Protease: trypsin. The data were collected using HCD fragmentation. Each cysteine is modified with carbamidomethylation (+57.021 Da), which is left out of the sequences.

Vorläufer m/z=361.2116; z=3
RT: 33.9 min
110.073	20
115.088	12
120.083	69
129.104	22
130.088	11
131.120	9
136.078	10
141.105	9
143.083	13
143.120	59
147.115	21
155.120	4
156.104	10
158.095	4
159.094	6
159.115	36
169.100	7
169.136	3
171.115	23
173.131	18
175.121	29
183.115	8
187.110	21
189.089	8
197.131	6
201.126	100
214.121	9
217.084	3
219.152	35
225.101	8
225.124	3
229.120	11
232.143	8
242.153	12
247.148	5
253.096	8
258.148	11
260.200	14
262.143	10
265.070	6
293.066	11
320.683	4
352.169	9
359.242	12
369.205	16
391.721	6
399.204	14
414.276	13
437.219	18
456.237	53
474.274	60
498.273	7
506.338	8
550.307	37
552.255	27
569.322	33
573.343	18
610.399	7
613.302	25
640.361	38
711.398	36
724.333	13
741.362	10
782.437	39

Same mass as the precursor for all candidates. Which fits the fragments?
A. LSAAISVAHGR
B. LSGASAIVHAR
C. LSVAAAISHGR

(C)
Matches among the b and y ions: 4 for A, 3 for B and 11 for C.

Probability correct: 0.99
Explained peaks:
imm. H	110.073
y1-NH3	158.095
a2	173.131
y1	175.121
b2-H2O	183.115
b2	201.126
internal AAA	214.121
y2	232.143
internal VAA	242.153
internal SVA	258.148
y6(2+)	320.683
y3	369.205
y8(2+)	391.721
y4	456.237
y5	569.322
y6	640.361
y7	711.398
y8	782.437